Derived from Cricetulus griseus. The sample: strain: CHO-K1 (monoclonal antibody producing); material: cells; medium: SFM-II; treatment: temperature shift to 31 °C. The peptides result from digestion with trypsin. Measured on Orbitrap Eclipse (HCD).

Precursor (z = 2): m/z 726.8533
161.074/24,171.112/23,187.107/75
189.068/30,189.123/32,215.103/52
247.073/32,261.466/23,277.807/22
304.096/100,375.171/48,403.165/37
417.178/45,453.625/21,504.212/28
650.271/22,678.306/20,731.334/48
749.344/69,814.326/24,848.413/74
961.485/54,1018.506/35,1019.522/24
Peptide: AGYTEQVVIGMDVA
P(correct): 90%
Formula: C63H101N15O22S | Monoisotopic mass: 1451.6966 Da | Intensity explained: 86% | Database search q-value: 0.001 | Order not shown by the fragments: A1-Q6, M11-D12, V13-A14
Fragment annotation: 161.074 -> GM-CO internal | 171.112 -> y2-H2O | 187.107 -> DV-CO internal | 189.068 -> GM internal | 189.123 -> y2 | 215.103 -> DV internal | 247.073 -> MD internal | 304.096 -> GMD internal | 375.171 -> b4-H2O | 403.165 -> GMDV internal | 417.178 -> y4-H2O | 504.212 -> b5-H2O | 650.271 -> b6 | 731.334 -> b7-H2O | 749.344 -> b7 | 848.413 -> b8 | 961.485 -> b9 | 1018.506 -> b10